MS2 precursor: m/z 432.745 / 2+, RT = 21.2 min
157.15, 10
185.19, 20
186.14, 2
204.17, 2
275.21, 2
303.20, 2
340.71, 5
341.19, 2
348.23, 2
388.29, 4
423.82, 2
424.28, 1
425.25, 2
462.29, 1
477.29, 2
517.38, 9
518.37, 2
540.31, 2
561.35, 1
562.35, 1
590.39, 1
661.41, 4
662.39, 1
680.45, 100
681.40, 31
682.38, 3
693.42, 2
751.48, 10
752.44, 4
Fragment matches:
* 204.17 = y2 +GK
* 275.21 = y3 +A
* 388.29 = y4 +I
* 517.38 = y5 +E
* 680.45 = y6 +Y
* 340.71 = y6^2
* 751.48 = y7 +A
* 185.19 = b2 +LA
* 348.23 = b3 +Y
* 477.29 = b4 +E
* 590.39 = b5 +I
* 661.41 = b6 +A
* 157.15 = a2
* 423.82 = parent-H2O^2
* 518.37 = y5 13C
* 681.40 = y6 13C
* 752.44 = y7 13C
Proposed sequence: LAYEIAGK (0.99)
Modified residues: none; Formula: C40H65N9O12; Matched intensity: 91%; Bonds covered: 6 of 7; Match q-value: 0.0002; From protein: Small ribosomal subunit protein bS6 (rpsF, Q8G756); Taxon: Bifidobacterium longum; Observed mass: 863.475 Da; Order not fixed by the main ion series: G7-K8

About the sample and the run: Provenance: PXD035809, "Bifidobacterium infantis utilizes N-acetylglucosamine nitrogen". The study's record names Bifidobacterium longum subsp. infantis and Bifidobacterium longum subsp. infantis ATCC 15697 = JCM 1222 = DSM 20088. The study tests whether Bifidobacterium longum subsp. infantis can use the nitrogen in N-acetylglucosamine (NAG), an amino sugar residue of human milk oligosaccharides, as a nitrogen source. The type strain was grown in modified MRS with complex nitrogen, L-cysteine only, or L-cysteine plus NAG, in triplicate. Some cultures carried 15N-labeled NAG or 15N-labeled L-cysteine so that incorporation into the proteome could be tracked and compared. Experimental condition: strain: ATCC 15697 (UMA 272); material: cells; medium: modified MRS with L-cysteine 0.03% only; time: mid-exponential phase. Digest: trypsin. Instrument of acquisition: Orbitrap Fusion. Expect fragment mass errors of up to 0.5 m/z.